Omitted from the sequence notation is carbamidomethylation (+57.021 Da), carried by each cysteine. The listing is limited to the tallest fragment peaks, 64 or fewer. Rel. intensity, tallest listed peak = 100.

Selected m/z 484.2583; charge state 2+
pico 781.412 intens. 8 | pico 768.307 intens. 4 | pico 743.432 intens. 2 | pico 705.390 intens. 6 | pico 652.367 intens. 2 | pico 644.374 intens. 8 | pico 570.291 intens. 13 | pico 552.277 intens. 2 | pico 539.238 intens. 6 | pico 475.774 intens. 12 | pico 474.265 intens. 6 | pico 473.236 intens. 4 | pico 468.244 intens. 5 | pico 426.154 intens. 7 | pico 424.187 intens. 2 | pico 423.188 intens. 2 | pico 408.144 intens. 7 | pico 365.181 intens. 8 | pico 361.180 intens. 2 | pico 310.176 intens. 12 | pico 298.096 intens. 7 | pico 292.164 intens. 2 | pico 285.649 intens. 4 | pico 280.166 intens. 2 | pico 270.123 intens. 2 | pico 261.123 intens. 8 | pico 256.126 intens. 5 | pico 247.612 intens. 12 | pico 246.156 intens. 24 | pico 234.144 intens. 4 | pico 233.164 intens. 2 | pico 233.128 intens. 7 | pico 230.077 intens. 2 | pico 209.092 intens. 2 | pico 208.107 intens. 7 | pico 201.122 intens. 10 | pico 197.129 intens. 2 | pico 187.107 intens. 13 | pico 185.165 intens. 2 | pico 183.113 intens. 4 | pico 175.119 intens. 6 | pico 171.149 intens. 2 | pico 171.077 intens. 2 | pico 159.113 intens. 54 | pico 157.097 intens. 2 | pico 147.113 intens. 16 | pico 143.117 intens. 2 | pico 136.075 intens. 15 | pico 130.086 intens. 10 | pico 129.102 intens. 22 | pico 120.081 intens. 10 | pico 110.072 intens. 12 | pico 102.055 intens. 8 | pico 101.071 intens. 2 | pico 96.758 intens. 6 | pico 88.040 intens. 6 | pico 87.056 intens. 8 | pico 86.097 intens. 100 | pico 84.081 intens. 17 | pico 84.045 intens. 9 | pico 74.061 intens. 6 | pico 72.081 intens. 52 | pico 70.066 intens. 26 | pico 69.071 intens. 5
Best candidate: SVEAISFSK
Reliability: almost certain
Mods: none; Elemental formula: C43H70N10O15; Calculated mass: 966.5022 Da; Error: -0.2 ppm; Intensity explained: 54%; Cleavages seen: 5 of 8; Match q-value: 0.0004; Source protein: Angio-associated migratory cell protein (TRIADDRAFT_54401, B3RRX6); Residues: 281-289; Stretches of unproven order: S1-V2, A4-I5, S6-F7
Assigned peaks:
pico 781.412 intens. 8 "y7" | pico 768.307 intens. 4 "?" | pico 743.432 intens. 2 "?" | pico 705.390 intens. 6 "?" | pico 652.367 intens. 2 "y6" | pico 644.374 intens. 8 "?" | pico 570.291 intens. 13 "?" | pico 552.277 intens. 2 "?" | pico 539.238 intens. 6 "?" | pico 475.774 intens. 12 "?" | pico 474.265 intens. 6 "?" | pico 473.236 intens. 4 "?" | pico 468.244 intens. 5 "y4" | pico 426.154 intens. 7 "?" | pico 424.187 intens. 2 "?" | pico 423.188 intens. 2 "?" | pico 408.144 intens. 7 "?" | pico 365.181 intens. 8 "?" | pico 361.180 intens. 2 "?" | pico 310.176 intens. 12 "?" | pico 298.096 intens. 7 "?" | pico 292.164 intens. 2 "?" | pico 285.649 intens. 4 "?" | pico 280.166 intens. 2 "?" | pico 270.123 intens. 2 "?" | pico 261.123 intens. 8 "?" | pico 256.126 intens. 5 "?" | pico 247.612 intens. 12 "?" | pico 246.156 intens. 24 "?" | pico 234.144 intens. 4 "y2" | pico 233.164 intens. 2 "?" | pico 233.128 intens. 7 "?" | pico 230.077 intens. 2 "?" | pico 209.092 intens. 2 "?" | pico 208.107 intens. 7 "?" | pico 201.122 intens. 10 "internal IS" | pico 197.129 intens. 2 "?" | pico 187.107 intens. 13 "b2" | pico 185.165 intens. 2 "?" | pico 183.113 intens. 4 "internal IS-H2O" | pico 175.119 intens. 6 "?" | pico 171.149 intens. 2 "?" | pico 171.077 intens. 2 "?" | pico 159.113 intens. 54 "a2" | pico 157.097 intens. 2 "?" | pico 147.113 intens. 16 "y1" | pico 143.117 intens. 2 "?" | pico 136.075 intens. 15 "?" | pico 130.086 intens. 10 "y1-NH3" | pico 129.102 intens. 22 "y1-H2O" | pico 120.081 intens. 10 "immonium F" | pico 110.072 intens. 12 "?" | pico 102.055 intens. 8 "immonium E" | pico 101.071 intens. 2 "?" | pico 96.758 intens. 6 "?" | pico 88.040 intens. 6 "?" | pico 87.056 intens. 8 "?" | pico 86.097 intens. 100 "immonium L/I" | pico 84.081 intens. 17 "immonium K-NH3" | pico 84.045 intens. 9 "immonium E-H2O" | pico 74.061 intens. 6 "?" | pico 72.081 intens. 52 "immonium V" | pico 70.066 intens. 26 "?" | pico 69.071 intens. 5 "?"
Apparently also in the isolation window: HCQINDLPYYK [z=3] - 298.096 -> b2 | 310.176 -> y2 | 426.154 -> b3 | 473.236 -> y3 | 539.238 -> b4 | 570.291 -> y4 | 768.307 -> b6

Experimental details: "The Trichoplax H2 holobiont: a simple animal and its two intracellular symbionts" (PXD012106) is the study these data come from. This one is from Trichoplax sp. H2. Sample details: material: whole animals. Protease used: trypsin. The fragmentation method was HCD, and the measurements were made on Q Exactive.